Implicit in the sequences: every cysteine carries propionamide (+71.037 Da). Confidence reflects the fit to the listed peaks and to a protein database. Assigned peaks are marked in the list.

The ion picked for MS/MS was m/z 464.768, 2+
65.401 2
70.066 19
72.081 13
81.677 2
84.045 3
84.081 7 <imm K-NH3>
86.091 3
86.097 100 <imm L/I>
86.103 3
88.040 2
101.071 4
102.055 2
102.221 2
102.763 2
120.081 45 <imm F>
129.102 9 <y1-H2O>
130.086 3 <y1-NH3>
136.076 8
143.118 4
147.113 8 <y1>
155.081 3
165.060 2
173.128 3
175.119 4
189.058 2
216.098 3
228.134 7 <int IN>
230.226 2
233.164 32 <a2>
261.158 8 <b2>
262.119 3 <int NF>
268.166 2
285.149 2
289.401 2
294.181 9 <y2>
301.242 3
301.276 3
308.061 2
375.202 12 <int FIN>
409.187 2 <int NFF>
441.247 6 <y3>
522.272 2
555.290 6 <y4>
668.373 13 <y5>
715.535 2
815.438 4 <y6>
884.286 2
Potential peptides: {"LFINFFK": 0.99}
PTMs: none
Theoretical neutral mass: 927.5218 Da
Backbone bonds with an ion: 6 of 6
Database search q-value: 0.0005
Protein match: Thioredoxin domain-containing protein (PANT1444_LOCUS7604, A0A7S0EEA5)
Residues: 23-29
Order not fixed by the main ion series: none

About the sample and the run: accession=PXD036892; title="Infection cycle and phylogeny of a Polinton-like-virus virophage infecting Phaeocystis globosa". Conditions of this sample: method: Q Exactive HF. The protease used was trypsin. Fragmentation used: HCD.